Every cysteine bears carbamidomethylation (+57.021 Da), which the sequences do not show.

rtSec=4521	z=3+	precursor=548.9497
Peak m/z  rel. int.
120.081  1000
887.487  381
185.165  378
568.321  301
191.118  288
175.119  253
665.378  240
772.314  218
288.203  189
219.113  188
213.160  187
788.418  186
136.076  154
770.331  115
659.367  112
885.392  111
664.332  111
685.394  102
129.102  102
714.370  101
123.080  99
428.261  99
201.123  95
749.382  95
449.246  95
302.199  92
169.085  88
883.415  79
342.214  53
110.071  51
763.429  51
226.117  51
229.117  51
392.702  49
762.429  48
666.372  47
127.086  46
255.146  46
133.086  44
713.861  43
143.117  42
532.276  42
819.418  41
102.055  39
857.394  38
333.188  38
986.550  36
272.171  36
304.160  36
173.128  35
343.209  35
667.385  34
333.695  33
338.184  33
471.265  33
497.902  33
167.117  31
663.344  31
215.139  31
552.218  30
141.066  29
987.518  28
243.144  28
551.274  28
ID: FAVSLDDLPPPQAPR plus a sodium ion in place of a proton (+21.982 Da), site not determined
Reliability: good
Observed mass: 1643.827 Da
Assignments: 120.081 is immonium F | 568.321 is y5 | 191.118 is a2 | 175.119 is y1 | 665.378 is y6 | 219.113 is b2 | 770.331 is b7 | 664.332 is y12++ | 201.123 is internal SL | 749.382 is y14++ | 883.415 is b8 | 226.117 is internal PQ | 229.117 is internal LD | 762.429 is y7 | 255.146 is y2-NH3 | 713.861 is y13++ | 333.188 is y6++ | 272.171 is y2 | 173.128 is internal SL-CO | 343.209 is y3 | 471.265 is y4

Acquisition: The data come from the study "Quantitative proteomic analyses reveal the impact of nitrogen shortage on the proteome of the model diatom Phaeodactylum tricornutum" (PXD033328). Sample from Phaeodactylum tricornutum. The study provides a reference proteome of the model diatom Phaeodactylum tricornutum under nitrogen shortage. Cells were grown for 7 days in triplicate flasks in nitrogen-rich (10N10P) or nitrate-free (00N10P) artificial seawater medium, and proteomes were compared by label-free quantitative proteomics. Recorded for this sample: strain: Pt1 CCMP2561; material: cells; time: 7 days. Proteolytic enzyme: trypsin. Acquisition: HCD on Q Exactive HF.